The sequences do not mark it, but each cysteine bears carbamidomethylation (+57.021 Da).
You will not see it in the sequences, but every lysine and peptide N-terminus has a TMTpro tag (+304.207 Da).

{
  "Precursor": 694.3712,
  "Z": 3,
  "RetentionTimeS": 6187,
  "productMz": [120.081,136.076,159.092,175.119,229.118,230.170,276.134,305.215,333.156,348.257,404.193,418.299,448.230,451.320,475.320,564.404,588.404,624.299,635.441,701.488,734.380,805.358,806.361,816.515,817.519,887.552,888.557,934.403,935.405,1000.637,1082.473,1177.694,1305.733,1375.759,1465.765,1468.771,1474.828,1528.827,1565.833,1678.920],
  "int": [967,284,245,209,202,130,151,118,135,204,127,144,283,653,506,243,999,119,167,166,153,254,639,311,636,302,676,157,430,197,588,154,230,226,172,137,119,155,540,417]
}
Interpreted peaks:
- 175.119: y1+
- 448.230: y3+
- 805.358: y7+
- 934.403: y8+
- 475.320: b2+
- 588.404: b3+
- 701.488: b4+
- 816.515: b5+
- 887.552: b6+
- 1000.637: b7+
- 624.299: y11-H2O++
- 120.081: imm. F
- 159.092: imm. W
- 305.215: tag ion
Sequence: GILLDALFEGANDSWR, 0.98
Modifications: only the fixed ones
Elemental formula: C88[13C]7H146N22[15N]2O28
Theoretical neutral mass: 2080.0914 Da
Precursor mass error: +0.2 ppm
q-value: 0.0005
Species: Rattus norvegicus
Precursor neutral mass: 2080.092 Da
Specificity: one end was not made by the enzyme
Order not shown by the fragments: G1-I2, G10-D13, S14-W15

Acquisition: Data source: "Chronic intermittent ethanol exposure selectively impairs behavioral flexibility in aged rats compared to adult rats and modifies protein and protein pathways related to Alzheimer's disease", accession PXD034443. The origin of the sample is Rattus norvegicus. Sample conditions: material: hippocampus; time: young adult (8 weeks old at start); tmt mix: ethanol gavage and water gavage rats; fraction: 11. Digest: trypsin. Instrument for these spectra: Q Exactive HF.